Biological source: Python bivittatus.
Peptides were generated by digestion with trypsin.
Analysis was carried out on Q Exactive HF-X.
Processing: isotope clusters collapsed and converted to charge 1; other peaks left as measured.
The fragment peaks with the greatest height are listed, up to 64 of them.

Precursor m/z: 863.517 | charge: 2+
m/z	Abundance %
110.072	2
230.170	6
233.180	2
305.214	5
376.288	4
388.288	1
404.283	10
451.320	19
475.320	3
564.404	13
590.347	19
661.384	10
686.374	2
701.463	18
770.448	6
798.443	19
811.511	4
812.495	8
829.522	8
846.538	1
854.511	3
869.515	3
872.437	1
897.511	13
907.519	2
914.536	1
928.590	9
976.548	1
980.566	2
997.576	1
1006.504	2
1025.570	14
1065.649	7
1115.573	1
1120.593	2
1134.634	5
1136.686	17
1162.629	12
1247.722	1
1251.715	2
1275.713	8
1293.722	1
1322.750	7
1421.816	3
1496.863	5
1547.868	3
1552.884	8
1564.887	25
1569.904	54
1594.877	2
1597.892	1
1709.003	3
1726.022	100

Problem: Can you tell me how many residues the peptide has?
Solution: 10 residues.

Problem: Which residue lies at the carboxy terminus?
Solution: That is lysine (K).

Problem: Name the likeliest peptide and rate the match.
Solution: {"[TMTpro]-VADAHVQHLK[TMTpro]": "secure, 99%"}

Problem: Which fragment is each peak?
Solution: 1726.022 = precursor, 451.320 = y1, 590.347 = b3, 798.443 = b5, 701.463 = y3, 1136.686 = y7, 1025.570 = b7, 564.404 = y2, 897.511 = b6, 1162.629 = b8, 404.283 = b1, 661.384 = b4, 928.590 = y5, 829.522 = y4, 1275.713 = b9, 812.495 = y4-NH3, 1065.649 = y6, 1322.750 = y9, 770.448 = a5, 1134.634 = a8, 305.214 = tag ion, 376.288 = a1, 811.511 = y4-H2O, 475.320 = b2, 854.511 = precursor-H2O++, 869.515 = a6, 1251.715 = y8, 110.072 = immonium H, 1247.722 = a9, 997.576 = a7

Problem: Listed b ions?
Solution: b1, b2, b3, b4, b5, b6, b7, b8 and b9.

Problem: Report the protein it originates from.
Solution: Histidine-rich glycoprotein (LOC112542593, A0A9F5JE70), residues 60 to 69.

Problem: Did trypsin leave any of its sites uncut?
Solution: No missed cleavages.

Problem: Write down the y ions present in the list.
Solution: y1, y2, y3, y4, y5, y6, y7, y8 and y9.